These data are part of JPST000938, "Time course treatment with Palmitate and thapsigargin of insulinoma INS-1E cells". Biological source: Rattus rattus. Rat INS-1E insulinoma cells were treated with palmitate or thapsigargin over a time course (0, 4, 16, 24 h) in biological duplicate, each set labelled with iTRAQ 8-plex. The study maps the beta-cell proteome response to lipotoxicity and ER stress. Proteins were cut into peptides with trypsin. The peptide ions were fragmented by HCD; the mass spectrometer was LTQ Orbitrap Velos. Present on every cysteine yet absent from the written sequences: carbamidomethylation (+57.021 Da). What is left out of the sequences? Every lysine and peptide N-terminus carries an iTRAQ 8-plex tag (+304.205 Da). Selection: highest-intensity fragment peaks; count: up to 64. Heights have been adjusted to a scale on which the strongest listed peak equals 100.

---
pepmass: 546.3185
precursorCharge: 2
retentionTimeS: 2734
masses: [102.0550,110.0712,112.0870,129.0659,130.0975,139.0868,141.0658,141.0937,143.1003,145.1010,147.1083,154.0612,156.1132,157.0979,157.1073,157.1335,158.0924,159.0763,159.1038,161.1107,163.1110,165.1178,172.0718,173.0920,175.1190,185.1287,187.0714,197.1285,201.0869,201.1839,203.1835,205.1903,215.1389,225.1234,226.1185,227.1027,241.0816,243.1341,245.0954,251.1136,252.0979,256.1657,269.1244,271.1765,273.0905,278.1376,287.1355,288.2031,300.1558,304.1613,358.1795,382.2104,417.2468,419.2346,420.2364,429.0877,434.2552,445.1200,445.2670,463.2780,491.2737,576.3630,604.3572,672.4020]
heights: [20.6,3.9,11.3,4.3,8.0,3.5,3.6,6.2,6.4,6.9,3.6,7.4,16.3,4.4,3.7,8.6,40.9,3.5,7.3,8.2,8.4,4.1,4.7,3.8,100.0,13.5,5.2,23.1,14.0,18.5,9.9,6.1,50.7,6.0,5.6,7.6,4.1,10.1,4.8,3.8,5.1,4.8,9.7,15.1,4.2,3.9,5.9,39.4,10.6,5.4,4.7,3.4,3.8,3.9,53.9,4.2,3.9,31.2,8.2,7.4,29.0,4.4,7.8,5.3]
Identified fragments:
* 175.1190 = y1 +R
* 288.2031 = y2 +I
* 417.2468 = y3 +E
* 672.4020 = y6 +AIA
* 420.2364 = b1 +D
* 491.2737 = b2 +A
* 604.3572 = b3 +I
* 157.1073 = y1-18
* 158.0924 = y1-17
* 271.1765 = y2-17
* 463.2780 = a2
* 576.3630 = a3
* 157.1335 = int. AI-28
* 173.0920 = int. AE-28
* 185.1287 = int. AI
* 201.0869 = int. AE
* 215.1389 = int. EI-28
* 225.1234 = int. EI-18
* 243.1341 = int. EI
* 256.1657 = int. AIA
* 102.0550 = imm. E
* 112.0870 = imm. R-17
Suggested sequence: DAIAEIR, probability 99%
PTMs: only the fixed ones | Mass error: -5.9 ppm | Matched intensity: 60% | Backbone bonds with an ion: 6 of 6 | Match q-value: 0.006